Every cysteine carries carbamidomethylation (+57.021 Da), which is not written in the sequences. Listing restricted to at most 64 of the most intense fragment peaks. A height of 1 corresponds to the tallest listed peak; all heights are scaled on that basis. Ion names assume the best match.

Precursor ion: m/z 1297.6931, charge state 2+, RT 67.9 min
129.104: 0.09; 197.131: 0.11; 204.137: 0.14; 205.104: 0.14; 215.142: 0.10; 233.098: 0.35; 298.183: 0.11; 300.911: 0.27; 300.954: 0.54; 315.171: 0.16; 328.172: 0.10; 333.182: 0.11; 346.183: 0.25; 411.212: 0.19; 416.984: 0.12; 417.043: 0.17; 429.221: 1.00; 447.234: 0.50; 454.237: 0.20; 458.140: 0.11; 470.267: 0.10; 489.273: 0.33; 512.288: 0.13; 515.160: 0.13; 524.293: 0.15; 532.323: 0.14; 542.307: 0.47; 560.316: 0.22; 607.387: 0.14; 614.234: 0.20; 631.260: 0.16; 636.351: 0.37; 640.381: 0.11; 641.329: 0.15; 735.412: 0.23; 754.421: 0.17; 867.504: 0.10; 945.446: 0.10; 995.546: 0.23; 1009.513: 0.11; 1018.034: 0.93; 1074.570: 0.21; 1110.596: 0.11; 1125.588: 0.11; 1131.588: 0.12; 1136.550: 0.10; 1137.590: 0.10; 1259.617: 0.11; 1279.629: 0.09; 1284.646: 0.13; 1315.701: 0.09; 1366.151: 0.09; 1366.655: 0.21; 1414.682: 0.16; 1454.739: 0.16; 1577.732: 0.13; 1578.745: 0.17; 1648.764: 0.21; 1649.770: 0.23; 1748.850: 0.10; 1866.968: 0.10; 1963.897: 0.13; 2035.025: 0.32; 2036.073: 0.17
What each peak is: 512.29 -> y4; 641.33 -> y5 +E; 754.42 -> y6 +I; 867.50 -> y7 +I; 995.55 -> y8 +Q; 1110.60 -> y9 +D; 1866.97 -> y16; 2035.03 -> y18 +PA; 1018.03 -> y18 2+; 1074.57 -> y19 2+ +L; 233.10 -> b2 +TM; 346.18 -> b3 +I; 447.23 -> b4 +T; 560.32 -> b5 +L; 129.10 -> y1-H2O; 1009.51 -> y18-NH3 2+; 328.17 -> b3-H2O; 429.22 -> b4-H2O; 542.31 -> b5-H2O; 205.10 -> a2; 532.32 -> a5; 197.13 -> internal IT-H2O; 215.14 -> internal IT; 454.24 -> internal PAGID; 470.27 -> internal LDQI
Best candidate: TMITLPAGIDQETLDQIIEHLDK (confidence 0.99)
Chemical formula: C113H188N28O39S; Theoretical neutral mass: 2593.3309 Da; Precursor error: +15.7 ppm; Explained intensity: 49%; Measured neutral mass: 2593.372 Da; Residues whose order the peaks leave open: T1-M2, P6-A7, G8-L14, H20-K23

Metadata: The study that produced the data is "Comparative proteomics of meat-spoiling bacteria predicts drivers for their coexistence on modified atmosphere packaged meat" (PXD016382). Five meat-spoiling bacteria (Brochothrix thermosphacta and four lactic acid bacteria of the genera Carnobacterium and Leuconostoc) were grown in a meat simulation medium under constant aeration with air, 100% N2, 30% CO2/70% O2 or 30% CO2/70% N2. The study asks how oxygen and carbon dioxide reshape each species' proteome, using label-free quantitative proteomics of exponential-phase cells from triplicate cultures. Experimental condition: material: bacterial cells; medium: meat simulation medium; time: exponential growth phase. Proteins were digested with trypsin. Instrument: Q Exactive HF-X; fragmentation: HCD.